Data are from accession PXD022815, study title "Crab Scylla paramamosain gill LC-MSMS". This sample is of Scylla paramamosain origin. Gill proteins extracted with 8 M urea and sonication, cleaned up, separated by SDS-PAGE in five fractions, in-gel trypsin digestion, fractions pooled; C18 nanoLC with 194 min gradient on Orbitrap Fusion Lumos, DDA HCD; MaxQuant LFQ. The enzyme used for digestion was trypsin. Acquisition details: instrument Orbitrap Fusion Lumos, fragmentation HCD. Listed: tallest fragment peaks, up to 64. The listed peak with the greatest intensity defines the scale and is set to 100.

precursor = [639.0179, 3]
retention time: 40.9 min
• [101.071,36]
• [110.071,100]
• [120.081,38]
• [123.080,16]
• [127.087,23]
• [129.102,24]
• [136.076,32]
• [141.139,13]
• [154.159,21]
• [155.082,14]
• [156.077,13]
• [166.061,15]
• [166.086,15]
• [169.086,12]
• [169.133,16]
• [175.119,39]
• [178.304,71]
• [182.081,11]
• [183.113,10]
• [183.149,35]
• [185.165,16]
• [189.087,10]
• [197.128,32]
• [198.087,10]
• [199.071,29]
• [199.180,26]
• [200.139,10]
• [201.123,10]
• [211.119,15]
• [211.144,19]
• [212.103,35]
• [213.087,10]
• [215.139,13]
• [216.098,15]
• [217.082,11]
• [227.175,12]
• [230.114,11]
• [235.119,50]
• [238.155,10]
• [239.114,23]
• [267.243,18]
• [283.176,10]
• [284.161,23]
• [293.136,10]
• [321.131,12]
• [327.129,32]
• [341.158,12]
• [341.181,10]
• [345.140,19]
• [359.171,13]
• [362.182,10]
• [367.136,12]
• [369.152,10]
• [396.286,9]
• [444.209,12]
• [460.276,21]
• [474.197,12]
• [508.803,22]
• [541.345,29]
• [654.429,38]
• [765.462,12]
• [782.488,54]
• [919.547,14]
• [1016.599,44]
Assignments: {"175.119": "y(1)", "541.345": "y(5)", "654.429": "y(6)", "782.488": "y(7)", "919.547": "y(8)", "460.276": "y(8)^2+", "1016.599": "y(9)", "508.803": "y(9)^2+", "217.082": "b(2)", "345.140": "b(3)", "444.209": "b(4)", "765.462": "y(7)-17", "199.071": "b(2)-18", "327.129": "b(3)-18", "189.087": "a(2)", "101.071": "imm. Q", "110.071": "imm. H"}
Top hit: DTQVVLAGDPHQLGPVIR (confidence 99%)
Intensity explained: 38%
Cleavages seen: 9 of 17